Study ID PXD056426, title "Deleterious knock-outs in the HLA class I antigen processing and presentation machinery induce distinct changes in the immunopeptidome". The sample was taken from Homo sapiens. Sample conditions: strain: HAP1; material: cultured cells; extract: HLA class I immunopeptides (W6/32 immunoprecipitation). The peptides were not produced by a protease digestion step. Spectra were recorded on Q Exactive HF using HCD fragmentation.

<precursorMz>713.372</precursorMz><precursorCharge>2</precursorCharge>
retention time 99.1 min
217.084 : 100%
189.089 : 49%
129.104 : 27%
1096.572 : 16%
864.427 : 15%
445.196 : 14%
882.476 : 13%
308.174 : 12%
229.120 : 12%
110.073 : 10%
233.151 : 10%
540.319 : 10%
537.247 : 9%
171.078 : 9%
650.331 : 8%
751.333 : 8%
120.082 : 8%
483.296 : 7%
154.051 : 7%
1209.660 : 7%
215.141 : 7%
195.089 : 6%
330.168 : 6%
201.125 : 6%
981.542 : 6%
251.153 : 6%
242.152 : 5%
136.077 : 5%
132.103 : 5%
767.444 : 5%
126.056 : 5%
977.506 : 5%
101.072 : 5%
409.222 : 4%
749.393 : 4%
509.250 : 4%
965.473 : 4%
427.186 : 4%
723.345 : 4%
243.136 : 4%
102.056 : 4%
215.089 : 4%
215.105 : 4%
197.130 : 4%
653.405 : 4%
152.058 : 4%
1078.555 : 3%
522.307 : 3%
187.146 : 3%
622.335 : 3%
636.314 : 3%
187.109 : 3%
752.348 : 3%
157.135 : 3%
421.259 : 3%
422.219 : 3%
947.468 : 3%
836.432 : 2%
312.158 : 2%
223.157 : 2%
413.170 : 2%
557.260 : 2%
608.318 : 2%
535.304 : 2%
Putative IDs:
1. SEIDVDNLGHITL, firm
Modified residues: none
Formula: C61H100N16O23
Calculated monoisotopic mass: 1424.7147 Da
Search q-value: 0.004
Source protein: Inactive phospholipase C-like protein 2 (PLCL2, Q9UPR0)
Position in protein: 277-289
Organism: Homo sapiens
Neutral mass: 1424.729 Da
Identified fragments: 132.103 is y1 +L; 233.151 is y2 +T; 483.296 is y4 +HI; 540.319 is y5 +G; 653.405 is y6 +L; 767.444 is y7 +N; 882.476 is y8 +D; 981.542 is y9 +V; 1096.572 is y10 +D; 1209.660 is y11 +I; 217.084 is b2 +SE; 330.168 is b3 +I; 445.196 is b4 +D; 215.141 is y2-H2O; 522.307 is y5-H2O; 1078.555 is y10-H2O; 312.158 is b3-H2O; 427.186 is b4-H2O; 189.089 is a2; 187.109 is internal DV-CO; 195.089 is internal GH; 201.125 is internal ID-CO; 215.105 is internal DV; 223.157 is internal HI-CO; 229.120 is internal ID; 243.136 is internal EI; 251.153 is internal HI; 308.174 is internal LGH; 409.222 is internal GHIT; 421.259 is internal LGHI; 422.219 is internal NLGH; 102.056 is E immonium; 110.073 is H immonium